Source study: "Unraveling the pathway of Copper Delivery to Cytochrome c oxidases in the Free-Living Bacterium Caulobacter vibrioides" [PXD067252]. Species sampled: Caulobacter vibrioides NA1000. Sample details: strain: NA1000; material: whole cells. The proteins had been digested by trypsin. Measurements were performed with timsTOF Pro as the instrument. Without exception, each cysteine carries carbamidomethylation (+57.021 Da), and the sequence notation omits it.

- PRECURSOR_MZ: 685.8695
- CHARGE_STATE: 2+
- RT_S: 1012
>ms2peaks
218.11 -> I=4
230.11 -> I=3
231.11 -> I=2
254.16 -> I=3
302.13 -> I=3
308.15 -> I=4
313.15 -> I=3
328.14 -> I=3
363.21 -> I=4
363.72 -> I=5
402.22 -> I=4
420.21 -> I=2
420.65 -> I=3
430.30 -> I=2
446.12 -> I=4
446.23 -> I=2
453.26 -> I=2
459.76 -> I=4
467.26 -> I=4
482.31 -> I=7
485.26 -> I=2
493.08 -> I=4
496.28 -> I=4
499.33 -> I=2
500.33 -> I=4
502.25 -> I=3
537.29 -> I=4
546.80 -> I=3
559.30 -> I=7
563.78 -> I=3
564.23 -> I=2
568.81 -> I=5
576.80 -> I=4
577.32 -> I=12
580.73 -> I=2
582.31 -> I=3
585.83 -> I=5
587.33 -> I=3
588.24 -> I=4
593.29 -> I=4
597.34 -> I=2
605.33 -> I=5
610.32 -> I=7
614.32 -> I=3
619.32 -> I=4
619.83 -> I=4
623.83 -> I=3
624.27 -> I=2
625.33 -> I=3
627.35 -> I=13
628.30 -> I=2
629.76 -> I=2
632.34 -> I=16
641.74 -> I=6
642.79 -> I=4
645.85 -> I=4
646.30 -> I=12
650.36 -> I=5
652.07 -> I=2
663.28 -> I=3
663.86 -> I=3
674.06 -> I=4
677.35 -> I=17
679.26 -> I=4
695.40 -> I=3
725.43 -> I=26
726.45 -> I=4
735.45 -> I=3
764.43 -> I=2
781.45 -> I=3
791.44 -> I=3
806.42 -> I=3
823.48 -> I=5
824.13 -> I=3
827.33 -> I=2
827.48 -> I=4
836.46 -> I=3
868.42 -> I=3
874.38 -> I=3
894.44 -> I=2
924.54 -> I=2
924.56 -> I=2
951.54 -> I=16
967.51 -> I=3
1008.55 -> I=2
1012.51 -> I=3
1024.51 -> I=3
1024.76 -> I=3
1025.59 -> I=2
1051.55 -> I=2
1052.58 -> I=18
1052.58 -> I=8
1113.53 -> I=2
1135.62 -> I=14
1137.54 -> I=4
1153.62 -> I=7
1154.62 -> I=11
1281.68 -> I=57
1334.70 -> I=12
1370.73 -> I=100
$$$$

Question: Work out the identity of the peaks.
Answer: 218.11 (y2 +QA) | 420.21 (y4 +TT) | 646.30 (y6 +PE) | 499.33 (b4) | 725.43 (b6 +PE) | 951.54 (b8 +PE) | 1052.58 (b9 +T) | 1153.62 (b10 +T) | 577.32 (b10^2+) | 1281.68 (b11 +Q) | 302.13 (y3-NH3) | 628.30 (y6-H2O) | 482.31 (b4-NH3) | 467.26 (b8-H2O^2+) | 1135.62 (b10-H2O) | 568.81 (b10-NH3^2+) | 632.34 (b11-H2O^2+) | 677.35 (parent-NH3^2+) | 1370.73 (parent)

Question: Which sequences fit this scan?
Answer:
1. KLTRPEPETTQA (good)